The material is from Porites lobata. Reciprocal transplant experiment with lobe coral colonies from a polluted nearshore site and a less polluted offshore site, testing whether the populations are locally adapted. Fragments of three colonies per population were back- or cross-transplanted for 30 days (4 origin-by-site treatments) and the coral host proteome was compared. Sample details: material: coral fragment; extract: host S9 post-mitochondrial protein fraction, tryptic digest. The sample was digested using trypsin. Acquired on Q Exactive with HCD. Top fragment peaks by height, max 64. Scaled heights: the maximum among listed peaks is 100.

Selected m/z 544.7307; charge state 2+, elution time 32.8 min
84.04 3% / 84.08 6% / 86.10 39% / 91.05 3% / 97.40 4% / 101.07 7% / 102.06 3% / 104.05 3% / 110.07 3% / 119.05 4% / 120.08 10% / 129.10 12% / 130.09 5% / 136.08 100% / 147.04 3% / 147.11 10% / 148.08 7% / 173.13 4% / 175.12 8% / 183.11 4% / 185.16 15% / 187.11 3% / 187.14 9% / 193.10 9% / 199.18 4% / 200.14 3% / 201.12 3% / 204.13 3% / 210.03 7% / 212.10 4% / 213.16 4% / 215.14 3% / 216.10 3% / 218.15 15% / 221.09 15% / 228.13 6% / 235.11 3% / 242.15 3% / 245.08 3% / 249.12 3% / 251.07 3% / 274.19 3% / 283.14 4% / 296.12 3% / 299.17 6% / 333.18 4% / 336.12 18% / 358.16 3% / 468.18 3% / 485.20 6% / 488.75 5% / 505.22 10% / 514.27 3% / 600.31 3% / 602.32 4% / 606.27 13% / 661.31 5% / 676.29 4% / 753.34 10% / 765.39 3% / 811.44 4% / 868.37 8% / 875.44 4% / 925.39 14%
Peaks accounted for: 147.11 y1 | 218.15 y2 | 333.18 y3 | 505.22 y5 | 606.27 y6 | 753.34 y7 | 868.37 y8 | 925.39 y9 | 221.09 b2 | 336.12 b3 | 129.10 y1-H2O | 130.09 y1-NH3 | 200.14 y2-H2O | 201.12 y2-NH3 | 193.10 a2 | 249.12 int. FT | 84.08 imm(K-NH3) | 120.08 imm(F) | 136.08 imm(Y)
Potential peptides:
  YGDFTGDDAK (0.99)
Chemical formula: C47H65N11O19
Monoisotopic mass: 1087.4458 Da
Precursor mass error: +0.9 ppm
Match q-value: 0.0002
From protein: Staphylococcal nuclease domain-containing protein 1 (PLOB_00025147, A0ABN8MU98)
Position in protein: 882-891
Order not shown by the fragments: G6-D7